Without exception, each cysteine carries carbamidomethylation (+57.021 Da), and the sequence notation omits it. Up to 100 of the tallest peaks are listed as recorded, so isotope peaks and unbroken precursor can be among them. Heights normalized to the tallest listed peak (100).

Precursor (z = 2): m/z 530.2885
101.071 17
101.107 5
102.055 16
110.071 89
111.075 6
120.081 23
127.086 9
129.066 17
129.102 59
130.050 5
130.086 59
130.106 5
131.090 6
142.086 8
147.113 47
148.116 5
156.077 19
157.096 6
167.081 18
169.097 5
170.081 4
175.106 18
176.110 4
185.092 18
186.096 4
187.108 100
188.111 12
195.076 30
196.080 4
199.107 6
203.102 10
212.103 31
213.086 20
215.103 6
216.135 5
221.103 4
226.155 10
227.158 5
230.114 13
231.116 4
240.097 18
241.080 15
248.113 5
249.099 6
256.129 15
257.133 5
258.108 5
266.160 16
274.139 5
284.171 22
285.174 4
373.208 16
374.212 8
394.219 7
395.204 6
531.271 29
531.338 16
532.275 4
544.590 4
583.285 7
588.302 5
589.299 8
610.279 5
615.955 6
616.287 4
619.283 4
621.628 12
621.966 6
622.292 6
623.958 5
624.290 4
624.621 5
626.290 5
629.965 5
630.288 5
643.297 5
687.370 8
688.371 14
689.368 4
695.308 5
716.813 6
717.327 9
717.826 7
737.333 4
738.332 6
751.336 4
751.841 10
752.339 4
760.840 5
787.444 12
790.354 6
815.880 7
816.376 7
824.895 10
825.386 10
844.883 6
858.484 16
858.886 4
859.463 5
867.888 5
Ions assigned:
mz,ion
101.107,K immonium
102.055,E immonium
130.050,y1-H2O
175.106,a2
176.110,a2 iso1
185.092,b2-H2O
186.096,b2-H2O iso1
203.102,b2
256.129,b3-H2O
257.133,b3-H2O iso1
274.139,b3
373.208,b4
374.212,b4 iso1
588.302,y5
687.370,b7
Sequence: TTAVVTNPKE (moderate)
Observed mass: 1058.562 Da

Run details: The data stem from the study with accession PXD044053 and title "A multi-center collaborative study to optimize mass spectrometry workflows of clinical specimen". The sample originates from Homo sapiens. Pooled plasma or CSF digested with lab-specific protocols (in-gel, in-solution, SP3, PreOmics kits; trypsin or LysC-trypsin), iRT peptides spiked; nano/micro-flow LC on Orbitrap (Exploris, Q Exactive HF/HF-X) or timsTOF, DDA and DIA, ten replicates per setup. Protein digestion was performed with trypsin. MS/MS fragmentation: HCD.